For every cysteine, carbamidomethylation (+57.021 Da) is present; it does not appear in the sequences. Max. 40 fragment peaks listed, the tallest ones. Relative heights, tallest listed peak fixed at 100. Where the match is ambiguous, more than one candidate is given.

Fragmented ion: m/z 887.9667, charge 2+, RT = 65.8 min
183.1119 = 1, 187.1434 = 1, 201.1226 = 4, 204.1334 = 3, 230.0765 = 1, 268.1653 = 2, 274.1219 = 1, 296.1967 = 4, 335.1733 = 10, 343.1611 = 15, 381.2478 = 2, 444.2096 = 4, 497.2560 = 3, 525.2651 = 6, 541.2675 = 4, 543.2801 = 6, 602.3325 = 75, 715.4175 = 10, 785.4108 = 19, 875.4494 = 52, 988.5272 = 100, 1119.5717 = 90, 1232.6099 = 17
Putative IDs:
* VTINDLMLCLPAVMGK, confident, 99%
Modified residues: only the fixed ones
Monoisotopic mass: 1773.9191 Da
Precursor mass error: -0.2 ppm
Bond coverage: 9 of 15
Order not fixed by the main ion series: V1-T2, I3-D5, P11-V13, G15-K16
Identified fragments: b(2)-H2O at 183.1119; b(2) at 201.1226; y(2) at 204.1334; internal ND at 230.0765; internal PAV at 268.1653; internal LC at 274.1219; b(3)-H2O at 296.1967; y(3) at 335.1733; internal IND at 343.1611; internal LPAV at 381.2478; internal TIND at 444.2096; b(5)-H2O at 525.2651; b(5) at 543.2801; y(6) at 602.3325; y(7) at 715.4175; y(8) at 875.4494; y(9) at 988.5272; y(10) at 1119.5717

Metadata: Proteins were digested with trypsin. What were the spectra measured on? Q Exactive.